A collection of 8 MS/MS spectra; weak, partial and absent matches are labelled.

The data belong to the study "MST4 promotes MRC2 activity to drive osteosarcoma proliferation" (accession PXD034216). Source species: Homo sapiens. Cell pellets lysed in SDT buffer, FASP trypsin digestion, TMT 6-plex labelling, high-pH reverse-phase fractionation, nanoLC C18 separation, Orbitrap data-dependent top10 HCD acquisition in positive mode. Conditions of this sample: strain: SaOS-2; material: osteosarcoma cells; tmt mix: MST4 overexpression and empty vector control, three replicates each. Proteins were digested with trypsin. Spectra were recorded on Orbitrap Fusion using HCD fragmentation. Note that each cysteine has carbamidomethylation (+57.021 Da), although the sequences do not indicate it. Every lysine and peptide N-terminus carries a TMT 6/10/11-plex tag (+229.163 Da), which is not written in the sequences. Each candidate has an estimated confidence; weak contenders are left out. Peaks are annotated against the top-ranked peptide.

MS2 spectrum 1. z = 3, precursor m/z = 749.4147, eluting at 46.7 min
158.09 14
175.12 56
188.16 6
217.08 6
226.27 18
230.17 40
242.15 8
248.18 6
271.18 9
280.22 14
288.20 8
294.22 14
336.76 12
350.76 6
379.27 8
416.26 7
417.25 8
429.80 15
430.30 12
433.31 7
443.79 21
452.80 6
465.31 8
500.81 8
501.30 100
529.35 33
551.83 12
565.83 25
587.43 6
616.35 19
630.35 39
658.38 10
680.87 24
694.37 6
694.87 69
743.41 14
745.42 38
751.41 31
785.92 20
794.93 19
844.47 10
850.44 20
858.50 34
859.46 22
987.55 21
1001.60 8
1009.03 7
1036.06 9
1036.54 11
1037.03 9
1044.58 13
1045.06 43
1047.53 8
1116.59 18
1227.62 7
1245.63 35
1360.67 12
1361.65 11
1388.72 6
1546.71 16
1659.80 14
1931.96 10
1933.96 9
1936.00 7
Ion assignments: y_1-NH3 (158.09), y_1 (175.12), internal SE (217.08), intact tag (230.17), internal LQ (242.15), y_2-NH3 (271.18), y_2 (288.20), b_1²⁺ (294.22), b_2²⁺ (350.76), b_3²⁺ (379.27), y_3 (416.26), b_4²⁺ (443.79), b_5²⁺ (501.30), y_4 (529.35), b_6²⁺ (565.83), b_1 (587.43), b_7²⁺ (630.35), y_5 (658.38), b_8²⁺ (694.87), parent-H2O³⁺ (743.41), y_6 (745.42), b_9²⁺ (751.41), b_10-H2O²⁺ (785.92), b_10²⁺ (794.93), b_11-H2O²⁺ (850.44), y_7 (858.50), b_11²⁺ (859.46), y_8 (987.55), b_5 (1001.60), y_9 (1116.59), y_10-H2O (1227.62), y_10 (1245.63), y_11 (1360.67), b_8 (1388.72), y_13 (1546.71), y_14 (1659.80)
Interpretation: KLGEDEEELSELQLR (confidence 99%)
Molecular formula: C91[13C]8H166N22[15N]2O34 | Calculated monoisotopic mass: 2245.2207 Da | Intensity explained: 71% | Species: Homo sapiens | Neutral mass: 2245.222 Da

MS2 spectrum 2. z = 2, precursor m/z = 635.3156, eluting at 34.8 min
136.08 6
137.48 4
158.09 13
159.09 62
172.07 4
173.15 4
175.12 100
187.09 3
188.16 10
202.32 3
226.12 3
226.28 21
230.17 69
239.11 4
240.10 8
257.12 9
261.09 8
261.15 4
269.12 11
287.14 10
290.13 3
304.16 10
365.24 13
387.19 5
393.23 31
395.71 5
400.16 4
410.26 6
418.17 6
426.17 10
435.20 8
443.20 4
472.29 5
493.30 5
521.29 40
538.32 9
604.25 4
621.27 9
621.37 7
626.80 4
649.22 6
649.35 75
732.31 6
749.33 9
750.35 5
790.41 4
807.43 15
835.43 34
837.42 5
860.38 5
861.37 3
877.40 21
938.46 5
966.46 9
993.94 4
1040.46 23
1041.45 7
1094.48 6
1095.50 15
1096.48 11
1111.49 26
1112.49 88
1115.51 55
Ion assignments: Y immonium (136.08), y_1-NH3 (158.09), W immonium (159.09), y_1 (175.12), intact tag (230.17), internal QQ (257.12), internal ME (261.09), y_2-NH3 (287.14), y_2 (304.16), a_1 (365.24), b_1 (393.23), y_3-NH3 (418.17), y_3 (435.20), internal QQW (443.20), a_2 (493.30), b_2 (521.29), y_4-NH3 (604.25), y_4 (621.27), parent-NH3²⁺ (626.80), b_3 (649.35), y_5-NH3 (732.31), y_5 (749.33), a_4 (807.43), b_4 (835.43), y_6-NH3 (860.38), y_6 (877.40), b_5 (966.46), b_6 (1095.50)
Interpretation: YQQWMER (confidence 99%)
Molecular formula: C54[13C]4H85N14[15N]O15S | Calculated monoisotopic mass: 1268.6175 Da | Intensity explained: 61% | Species: Homo sapiens | Neutral mass: 1268.617 Da

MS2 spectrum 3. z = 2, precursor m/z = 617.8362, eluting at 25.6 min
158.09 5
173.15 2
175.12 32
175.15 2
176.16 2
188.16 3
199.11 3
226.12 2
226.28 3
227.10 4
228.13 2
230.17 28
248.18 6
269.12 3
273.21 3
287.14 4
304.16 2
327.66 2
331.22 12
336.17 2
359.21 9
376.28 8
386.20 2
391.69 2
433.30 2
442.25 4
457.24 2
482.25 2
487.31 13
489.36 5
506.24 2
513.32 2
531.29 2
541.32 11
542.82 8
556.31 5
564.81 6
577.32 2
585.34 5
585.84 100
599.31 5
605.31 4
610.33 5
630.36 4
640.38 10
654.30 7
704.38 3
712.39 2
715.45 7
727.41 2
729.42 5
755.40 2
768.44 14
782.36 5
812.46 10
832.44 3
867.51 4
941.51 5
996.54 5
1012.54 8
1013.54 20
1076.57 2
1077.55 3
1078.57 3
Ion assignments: y_1-NH3 (158.09), y_1 (175.12), intact tag (230.17), y_2-NH3 (287.14), y_2 (304.16), a_1 (331.22), b_1 (359.21), y_3-NH3 (386.20), b_2-CH4SO (442.25), b_2 (506.24), y_4 (531.29), b_3-CH4SO (541.32), a_3 (577.32), parent-CH4SO²⁺ (585.84), b_3 (605.31), y_5 (630.36), b_4-CH4SO (640.38), b_4 (704.38), y_6-NH3 (712.39), y_6 (729.42), b_5-CH4SO (768.44), y_7-CH4SO (812.46), b_5 (832.44), b_6-CH4SO (867.51)
Interpretation: EM(+15.99)VVQVER (confidence 99%)
Molecular formula: C49[13C]4H92N13[15N]O17S | Calculated monoisotopic mass: 1233.6590 Da | Intensity explained: 61% | Species: Homo sapiens | Neutral mass: 1233.658 Da

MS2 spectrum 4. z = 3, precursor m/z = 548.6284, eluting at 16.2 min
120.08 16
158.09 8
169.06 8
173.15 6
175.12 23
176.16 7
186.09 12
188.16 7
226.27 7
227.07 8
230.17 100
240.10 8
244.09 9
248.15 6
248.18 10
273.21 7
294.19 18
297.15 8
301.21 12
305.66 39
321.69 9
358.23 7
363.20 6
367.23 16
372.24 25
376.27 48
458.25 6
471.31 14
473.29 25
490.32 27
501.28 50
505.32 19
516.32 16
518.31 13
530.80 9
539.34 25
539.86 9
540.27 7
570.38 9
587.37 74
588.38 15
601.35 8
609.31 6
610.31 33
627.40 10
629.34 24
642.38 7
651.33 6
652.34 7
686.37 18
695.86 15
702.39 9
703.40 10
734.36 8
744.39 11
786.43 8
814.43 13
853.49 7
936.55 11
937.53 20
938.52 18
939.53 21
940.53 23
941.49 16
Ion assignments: intact tag (230.17), a_1 (273.21), y_3²⁺ (294.19), b_1 (301.21), b_2 (372.24), y_1 (376.27), a_3 (473.29), y_2 (490.32), b_3 (501.28), y_3 (587.37), a_4 (601.35), b_4 (629.34), b_5 (686.37), y_4 (702.39), a_6 (786.43), b_6 (814.43), y_6-NH3 (941.49)
Interpretation: AAEQGQQDPNK (confidence 99%)
Molecular formula: C63[13C]8H116N18[15N]2O24 | Calculated monoisotopic mass: 1642.8680 Da | Intensity explained: 46% | Species: Homo sapiens | Neutral mass: 1642.863 Da

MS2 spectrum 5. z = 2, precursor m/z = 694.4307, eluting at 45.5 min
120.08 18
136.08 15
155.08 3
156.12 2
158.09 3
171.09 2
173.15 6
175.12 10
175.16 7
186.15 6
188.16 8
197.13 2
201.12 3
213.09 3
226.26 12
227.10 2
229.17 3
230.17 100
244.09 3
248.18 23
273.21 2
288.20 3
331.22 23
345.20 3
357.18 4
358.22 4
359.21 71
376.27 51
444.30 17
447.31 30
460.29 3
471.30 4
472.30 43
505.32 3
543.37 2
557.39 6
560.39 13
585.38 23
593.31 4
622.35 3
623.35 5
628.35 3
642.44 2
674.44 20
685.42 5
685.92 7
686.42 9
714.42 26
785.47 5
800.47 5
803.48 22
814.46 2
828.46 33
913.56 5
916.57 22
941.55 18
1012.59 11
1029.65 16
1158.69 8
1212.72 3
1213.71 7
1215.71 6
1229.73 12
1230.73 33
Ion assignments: intact tag (230.17), internal EN (244.09), a_1 (331.22), internal IEN (357.18), b_1 (359.21), y_1 (376.27), a_2 (444.30), y_2 (447.31), b_2 (472.30), y_3-NH3 (543.37), a_3 (557.39), y_3 (560.39), b_3 (585.38), y_4 (674.44), parent-NH3²⁺ (685.92), parent-NH3²⁺ iso1 (686.42), b_4 (714.42), y_5-H2O (785.47), a_5 (800.47), y_5 (803.48), b_5 (828.46), a_6 (913.56), y_6 (916.57), b_6 (941.55), b_7 (1012.59), y_7 (1029.65)
Interpretation: EIIENLAK (confidence 65%); alternatively ELLENLAK (confidence 35%)
I/L variants: identical fragment masses.
Neutral mass: 1386.847 Da

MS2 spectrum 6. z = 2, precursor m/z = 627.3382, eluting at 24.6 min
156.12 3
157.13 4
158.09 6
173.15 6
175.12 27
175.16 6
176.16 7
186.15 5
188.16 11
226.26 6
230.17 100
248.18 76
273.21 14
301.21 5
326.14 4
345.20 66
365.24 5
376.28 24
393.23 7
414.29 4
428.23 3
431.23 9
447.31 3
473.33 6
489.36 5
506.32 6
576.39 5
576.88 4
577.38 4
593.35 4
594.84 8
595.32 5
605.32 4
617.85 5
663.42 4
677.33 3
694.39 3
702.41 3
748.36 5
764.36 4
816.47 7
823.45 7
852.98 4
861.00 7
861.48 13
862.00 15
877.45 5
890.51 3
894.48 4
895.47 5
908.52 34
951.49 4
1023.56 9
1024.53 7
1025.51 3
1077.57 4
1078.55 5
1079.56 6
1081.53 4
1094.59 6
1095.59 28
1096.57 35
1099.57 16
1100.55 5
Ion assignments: y_1-NH3 (158.09), y_1 (175.12), intact tag (230.17), a_1 (365.24), b_1 (393.23), y_4 (431.23), b_2 (506.32), b_3 (593.35), b_4 (694.39), y_7 (748.36), b_5 (823.45), b_6 (894.48), b_7 (951.49), b_8 (1079.56)
Interpretation: YLSTEAGQR (confidence 90%)
Molecular formula: C51[13C]4H89N14[15N]O18 | Calculated monoisotopic mass: 1252.6615 Da | Intensity explained: 27% | Species: Homo sapiens | Neutral mass: 1252.662 Da

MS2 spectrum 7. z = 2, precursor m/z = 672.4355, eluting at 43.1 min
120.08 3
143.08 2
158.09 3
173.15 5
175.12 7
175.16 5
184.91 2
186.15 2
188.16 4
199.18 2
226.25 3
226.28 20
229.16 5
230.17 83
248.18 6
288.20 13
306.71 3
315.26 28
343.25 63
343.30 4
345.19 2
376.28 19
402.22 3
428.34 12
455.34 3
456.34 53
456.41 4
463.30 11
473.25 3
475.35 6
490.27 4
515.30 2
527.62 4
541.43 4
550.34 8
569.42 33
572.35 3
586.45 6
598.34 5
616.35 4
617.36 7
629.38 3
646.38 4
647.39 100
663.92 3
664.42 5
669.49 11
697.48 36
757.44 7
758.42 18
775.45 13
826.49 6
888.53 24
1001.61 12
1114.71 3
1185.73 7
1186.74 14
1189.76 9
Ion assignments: intact tag (230.17), a_1 (315.26), b_1 (343.25), y_1 (376.28), a_2 (428.34), b_2 (456.34), y_2 (463.30), a_3 (541.43), y_3 (550.34), b_3 (569.42), y_4-H2O (629.38), y_4 (647.39), parent-NH3²⁺ (663.92), a_4 (669.49), b_4 (697.48), y_5-H2O (757.44), y_5-NH3 (758.42), y_5 (775.45), y_6 (888.53), y_7 (1001.61)
Interpretation: LILQPSSK (confidence 99%)
Molecular formula: C56[13C]8H112N12[15N]2O16 | Calculated monoisotopic mass: 1342.8590 Da | Intensity explained: 74% | Species: Homo sapiens | Neutral mass: 1342.856 Da

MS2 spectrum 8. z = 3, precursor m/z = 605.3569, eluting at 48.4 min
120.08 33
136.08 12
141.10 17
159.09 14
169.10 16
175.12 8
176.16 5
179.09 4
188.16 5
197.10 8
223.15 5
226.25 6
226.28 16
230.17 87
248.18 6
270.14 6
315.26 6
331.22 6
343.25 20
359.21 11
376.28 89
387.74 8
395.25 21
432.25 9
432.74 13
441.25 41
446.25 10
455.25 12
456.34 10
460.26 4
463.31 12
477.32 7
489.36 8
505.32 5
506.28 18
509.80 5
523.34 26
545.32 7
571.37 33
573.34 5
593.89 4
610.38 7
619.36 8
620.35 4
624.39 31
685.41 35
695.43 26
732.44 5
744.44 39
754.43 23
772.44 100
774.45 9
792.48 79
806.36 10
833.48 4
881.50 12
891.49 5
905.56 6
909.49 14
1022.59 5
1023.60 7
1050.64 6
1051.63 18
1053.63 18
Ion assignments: F immonium (120.08), internal PA-CO (141.10), internal PA (169.10), intact tag (230.17), internal PAT (270.14), a_1 (315.26), b_1 (343.25), y_1 (376.28), y_5-H2O²⁺ (387.74), b_6-H2O²⁺ (446.25), b_6²⁺ (455.25), b_2 (456.34), y_2 (523.34), b_3 (571.37), y_3 (624.39), b_4 (685.41), y_4 (695.43), a_5 (744.44), b_5-H2O (754.43), b_5 (772.44), y_5 (792.48), a_6 (881.50), b_6-H2O (891.49), y_6 (905.56), b_6 (909.49), b_7 (1022.59)
Interpretation: LLDNSHLPATFK (confidence 99%)
Molecular formula: C78[13C]8H138N18[15N]2O22 | Calculated monoisotopic mass: 1813.0504 Da | Intensity explained: 68% | Species: Homo sapiens | Neutral mass: 1813.049 Da